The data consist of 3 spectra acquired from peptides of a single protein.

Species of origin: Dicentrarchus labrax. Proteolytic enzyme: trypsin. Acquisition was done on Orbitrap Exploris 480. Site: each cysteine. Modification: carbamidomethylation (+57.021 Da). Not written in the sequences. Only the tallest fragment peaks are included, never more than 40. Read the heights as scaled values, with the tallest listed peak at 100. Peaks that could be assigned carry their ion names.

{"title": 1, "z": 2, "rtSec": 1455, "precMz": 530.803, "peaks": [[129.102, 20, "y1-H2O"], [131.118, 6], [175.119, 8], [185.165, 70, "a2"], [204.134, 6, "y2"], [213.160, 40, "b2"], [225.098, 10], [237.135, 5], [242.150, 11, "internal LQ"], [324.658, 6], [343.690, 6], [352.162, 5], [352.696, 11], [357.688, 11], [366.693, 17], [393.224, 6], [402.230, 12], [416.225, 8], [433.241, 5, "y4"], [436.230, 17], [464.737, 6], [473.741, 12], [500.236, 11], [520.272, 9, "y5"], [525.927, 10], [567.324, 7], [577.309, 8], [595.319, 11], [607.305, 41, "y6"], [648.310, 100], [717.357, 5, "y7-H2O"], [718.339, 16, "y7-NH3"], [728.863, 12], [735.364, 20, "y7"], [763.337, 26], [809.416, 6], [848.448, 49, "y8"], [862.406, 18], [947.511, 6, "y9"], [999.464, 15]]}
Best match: LVLQSSTQGK
Est. probability: 0.99

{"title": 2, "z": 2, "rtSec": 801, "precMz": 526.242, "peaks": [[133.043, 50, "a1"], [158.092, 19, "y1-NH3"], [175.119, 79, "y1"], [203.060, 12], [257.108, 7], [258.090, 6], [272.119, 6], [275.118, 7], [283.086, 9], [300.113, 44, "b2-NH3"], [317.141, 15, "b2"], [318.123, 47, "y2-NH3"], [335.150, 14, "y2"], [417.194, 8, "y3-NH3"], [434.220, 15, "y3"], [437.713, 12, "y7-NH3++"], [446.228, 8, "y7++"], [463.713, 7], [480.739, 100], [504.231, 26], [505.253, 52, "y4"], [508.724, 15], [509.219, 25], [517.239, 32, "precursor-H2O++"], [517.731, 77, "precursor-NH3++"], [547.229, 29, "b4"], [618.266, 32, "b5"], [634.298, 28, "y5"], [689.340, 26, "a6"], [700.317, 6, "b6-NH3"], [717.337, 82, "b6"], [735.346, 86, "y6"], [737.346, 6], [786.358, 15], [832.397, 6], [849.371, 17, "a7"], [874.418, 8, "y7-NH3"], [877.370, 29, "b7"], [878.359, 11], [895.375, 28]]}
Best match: CRTEAVCR
Est. probability: 0.99

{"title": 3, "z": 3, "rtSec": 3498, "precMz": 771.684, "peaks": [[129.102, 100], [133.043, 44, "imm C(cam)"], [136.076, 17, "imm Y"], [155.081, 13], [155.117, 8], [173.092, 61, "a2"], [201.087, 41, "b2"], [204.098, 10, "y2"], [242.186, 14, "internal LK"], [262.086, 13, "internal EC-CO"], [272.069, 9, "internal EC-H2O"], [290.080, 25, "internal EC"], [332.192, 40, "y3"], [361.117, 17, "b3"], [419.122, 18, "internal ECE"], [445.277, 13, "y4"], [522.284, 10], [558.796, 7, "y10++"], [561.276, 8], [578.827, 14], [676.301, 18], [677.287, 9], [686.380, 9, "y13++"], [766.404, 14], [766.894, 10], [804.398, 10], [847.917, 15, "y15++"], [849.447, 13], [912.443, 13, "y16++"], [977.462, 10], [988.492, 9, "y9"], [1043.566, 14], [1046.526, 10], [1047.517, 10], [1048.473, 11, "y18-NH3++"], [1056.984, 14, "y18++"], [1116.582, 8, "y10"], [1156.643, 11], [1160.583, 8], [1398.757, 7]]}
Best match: AECEEYCGVVKDDAELLKAN
Est. probability: 0.99
Likely co-fragmented peptide: LRPASQLYNIIEIKDANSNR, charge 3, m/z 772.42; its peaks: y5 561.276, y6 676.301, y7 804.398, b9 1043.566, y9 1046.526, b10 1156.643

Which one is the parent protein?
Protein AMBP (LOC127370529, A0A8P4GKL5).

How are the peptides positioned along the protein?
LVLQSSTQGK (69-78), CRTEAVCR (287-294), AECEEYCGVVKDDAELLKAN (337-356).

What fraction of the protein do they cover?
Coverage by residue: 38 of 356 (11%).